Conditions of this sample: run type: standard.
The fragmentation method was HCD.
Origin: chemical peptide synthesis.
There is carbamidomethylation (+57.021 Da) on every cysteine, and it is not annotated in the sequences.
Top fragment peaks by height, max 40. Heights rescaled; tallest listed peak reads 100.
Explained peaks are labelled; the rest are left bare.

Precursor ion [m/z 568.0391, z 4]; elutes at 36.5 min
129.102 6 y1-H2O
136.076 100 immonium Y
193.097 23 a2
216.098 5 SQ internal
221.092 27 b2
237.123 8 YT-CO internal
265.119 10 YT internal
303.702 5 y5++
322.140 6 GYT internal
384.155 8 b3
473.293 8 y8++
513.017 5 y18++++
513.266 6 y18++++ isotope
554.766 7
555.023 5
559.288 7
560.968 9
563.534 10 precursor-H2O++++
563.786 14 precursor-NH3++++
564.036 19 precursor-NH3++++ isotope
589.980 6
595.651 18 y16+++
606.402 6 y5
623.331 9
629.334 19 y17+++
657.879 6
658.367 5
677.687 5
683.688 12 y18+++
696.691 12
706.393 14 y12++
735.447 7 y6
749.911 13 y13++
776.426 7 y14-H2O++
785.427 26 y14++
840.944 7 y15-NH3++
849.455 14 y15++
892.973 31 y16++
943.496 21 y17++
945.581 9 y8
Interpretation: YGYTSQASPHTMPLEFKALK
Chance of being right: 99%
Close rivals: none close
Chemical formula: C104H157N25O30S | Calculated mass: 2268.1249 Da | Precursor error: +1.1 ppm | Intensity explained: 87% | Backbone bonds with an ion: 10 of 19